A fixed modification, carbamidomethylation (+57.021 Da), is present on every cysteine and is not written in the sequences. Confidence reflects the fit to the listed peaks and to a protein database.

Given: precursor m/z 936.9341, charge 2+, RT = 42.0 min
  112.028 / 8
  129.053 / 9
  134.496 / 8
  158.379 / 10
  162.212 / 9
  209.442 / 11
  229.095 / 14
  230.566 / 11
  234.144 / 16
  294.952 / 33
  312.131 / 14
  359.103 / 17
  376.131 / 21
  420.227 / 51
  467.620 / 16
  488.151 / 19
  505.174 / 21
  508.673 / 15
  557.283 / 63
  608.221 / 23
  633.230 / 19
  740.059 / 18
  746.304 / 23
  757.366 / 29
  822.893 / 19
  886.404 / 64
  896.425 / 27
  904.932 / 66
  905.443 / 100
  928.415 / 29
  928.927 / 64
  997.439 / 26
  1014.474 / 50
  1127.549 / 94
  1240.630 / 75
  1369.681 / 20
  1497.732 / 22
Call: NNM(ox)EQLLQEAEHWSK
Match confidence: 99%
PTMs: oxidation on M3
Chemical formula: C79H121N23O28S
Monoisotopic mass: 1871.8472 Da
Precursor mass error: +3.4 ppm
Explained intensity: 66%
Backbone bonds with an ion: 11 of 14
Protein match: Spermatogenic leucine zipper protein 1 (SPZ1, Q9BXG8)
Position in protein: 245-259
Ion assignments: 229.10 b2 | 234.14 y2 | 312.13 b3-CH4SO | 359.10 b3-NH3 | 376.13 b3 | 420.23 y3 | 488.15 b4-NH3 | 505.17 b4 | 557.28 y4 | 633.23 b5 | 746.30 b6 | 757.37 y6 | 822.89 y13(2+) | 886.40 y7 | 904.93 parent-CH4SO(2+) | 928.42 parent-NH3(2+) | 997.44 y8-NH3 | 1014.47 y8 | 1127.55 y9 | 1240.63 y10 | 1497.73 y12

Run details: Organism: Homo sapiens. Enzyme used for proteolysis: trypsin. Fragmentation used: HCD.